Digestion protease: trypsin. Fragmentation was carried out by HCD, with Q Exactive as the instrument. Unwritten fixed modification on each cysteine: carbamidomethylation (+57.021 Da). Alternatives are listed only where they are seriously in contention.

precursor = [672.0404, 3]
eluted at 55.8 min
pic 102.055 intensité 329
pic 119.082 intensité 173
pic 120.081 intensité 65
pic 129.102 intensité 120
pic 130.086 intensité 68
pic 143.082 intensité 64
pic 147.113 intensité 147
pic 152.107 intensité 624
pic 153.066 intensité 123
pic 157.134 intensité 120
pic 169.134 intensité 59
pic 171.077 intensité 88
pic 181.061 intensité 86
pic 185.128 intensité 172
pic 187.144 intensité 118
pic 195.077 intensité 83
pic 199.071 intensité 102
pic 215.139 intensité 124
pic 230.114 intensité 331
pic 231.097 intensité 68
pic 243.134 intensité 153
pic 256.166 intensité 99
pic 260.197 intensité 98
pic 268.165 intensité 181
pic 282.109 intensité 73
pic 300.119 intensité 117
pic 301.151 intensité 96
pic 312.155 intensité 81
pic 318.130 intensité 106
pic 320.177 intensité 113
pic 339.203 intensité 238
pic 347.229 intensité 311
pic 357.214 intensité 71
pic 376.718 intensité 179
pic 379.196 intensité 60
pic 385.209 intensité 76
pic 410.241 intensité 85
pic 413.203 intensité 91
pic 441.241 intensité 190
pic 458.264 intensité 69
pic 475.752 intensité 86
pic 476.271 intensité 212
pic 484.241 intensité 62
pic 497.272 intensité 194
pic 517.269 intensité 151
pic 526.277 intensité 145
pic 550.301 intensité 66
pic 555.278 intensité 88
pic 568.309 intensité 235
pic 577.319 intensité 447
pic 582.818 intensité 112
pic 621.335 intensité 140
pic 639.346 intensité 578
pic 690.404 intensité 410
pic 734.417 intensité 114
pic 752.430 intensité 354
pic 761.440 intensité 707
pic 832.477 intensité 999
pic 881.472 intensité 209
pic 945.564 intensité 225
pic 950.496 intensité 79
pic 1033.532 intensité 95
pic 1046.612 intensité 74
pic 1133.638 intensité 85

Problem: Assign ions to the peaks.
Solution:
832.477 → y8
761.440 → y7
639.346 → b6
577.319 → y5
690.404 → y6
752.430 → b7
230.114 → b2
102.055 → immonium E
347.229 → y3
339.203 → int(AK(cr)A)
568.309 → b5
945.564 → y9
476.271 → y4
881.472 → b8
497.272 → b4
441.241 → b8^2
268.165 → int(AK(cr))
376.718 → b7^2
185.128 → int(AL)
243.134 → int(LE)
147.113 → y1
526.277 → b10-18^2
621.335 → b6-18
215.139 → int(TL)
129.102 → y1-18
157.134 → int(AL-28)
187.144 → int(TL-28)
300.119 → int(EST-18)
734.417 → b7-18
320.177 → b6^2
582.818 → b11-18^2
318.130 → int(EST)
256.166 → int(AAL)
260.197 → y2
301.151 → b3
475.752 → b9-18^2
410.241 → int(AK(cr)AA)
1133.638 → y11
950.496 → b9-18
385.209 → int(AALE)
1046.612 → y10
357.214 → int(TLAA)
458.264 → y4-18
130.086 → y1-17
231.097 → int(TE)
550.301 → b5-18
143.082 → int(AA)

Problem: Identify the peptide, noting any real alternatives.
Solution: TQAK(cr)AALESTLAAITESLK
Confidence: 99%
Close rivals: none

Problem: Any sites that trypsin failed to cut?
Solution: No.

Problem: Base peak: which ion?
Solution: What appears at m/z 832.477 is y8, namely the last 8 residues (AAITESLK), charge 1+.

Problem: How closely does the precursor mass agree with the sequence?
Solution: 0.0 ppm, based on a calculated m/z of 672.0404.

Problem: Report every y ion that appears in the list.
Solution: y1, y2, y3, y4, y5, y6, y7, y8, y9, y10 and y11.